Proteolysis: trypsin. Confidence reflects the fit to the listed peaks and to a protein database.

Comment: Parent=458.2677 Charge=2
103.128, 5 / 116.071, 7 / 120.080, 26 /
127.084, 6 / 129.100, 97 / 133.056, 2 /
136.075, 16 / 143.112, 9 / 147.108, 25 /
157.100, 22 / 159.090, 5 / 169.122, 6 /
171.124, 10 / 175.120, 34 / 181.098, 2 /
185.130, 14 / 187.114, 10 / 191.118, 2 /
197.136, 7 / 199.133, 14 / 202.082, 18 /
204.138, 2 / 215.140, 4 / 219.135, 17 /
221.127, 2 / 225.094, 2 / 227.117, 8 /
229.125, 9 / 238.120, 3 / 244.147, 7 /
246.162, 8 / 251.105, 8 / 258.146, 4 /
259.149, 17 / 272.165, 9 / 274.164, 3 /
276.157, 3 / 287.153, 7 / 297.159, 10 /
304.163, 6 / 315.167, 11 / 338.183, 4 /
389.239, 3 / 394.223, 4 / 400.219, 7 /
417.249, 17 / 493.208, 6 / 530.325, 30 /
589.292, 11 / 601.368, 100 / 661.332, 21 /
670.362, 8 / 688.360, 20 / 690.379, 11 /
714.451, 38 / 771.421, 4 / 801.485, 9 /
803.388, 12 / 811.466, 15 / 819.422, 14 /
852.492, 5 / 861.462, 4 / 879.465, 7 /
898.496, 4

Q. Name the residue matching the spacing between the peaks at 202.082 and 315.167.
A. The separation is 113.085, consistent with leucine or isoleucine (L/I) at residue mass 113.084.

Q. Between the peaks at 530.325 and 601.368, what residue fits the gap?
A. Gap of 71.043 observed, consistent with residue mass 71.037 for alanine (A).

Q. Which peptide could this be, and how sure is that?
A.
#1 NSIALIER, near certain

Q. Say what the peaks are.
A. y1 = 175.120 | y2 = 304.163 | y3 = 417.249 | y4 = 530.325 | y5 = 601.368 | y6 = 714.451 | y7 = 801.485 | b2 = 202.082 | b3 = 315.167 | y3-NH3 = 400.219 | b3-H2O = 297.159

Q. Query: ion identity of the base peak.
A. m/z 601.368 is due to y5, that is, the last 5 residues (ALIER), charge 1+.

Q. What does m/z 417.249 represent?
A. The peak at m/z 417.249 belongs to y3, i.e. the last 3 residues (IER), charge 1+.

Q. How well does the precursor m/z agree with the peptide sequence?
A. The theoretical m/z is 458.2665, which gives an error of +2.5 ppm.

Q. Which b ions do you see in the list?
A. b2 and b3.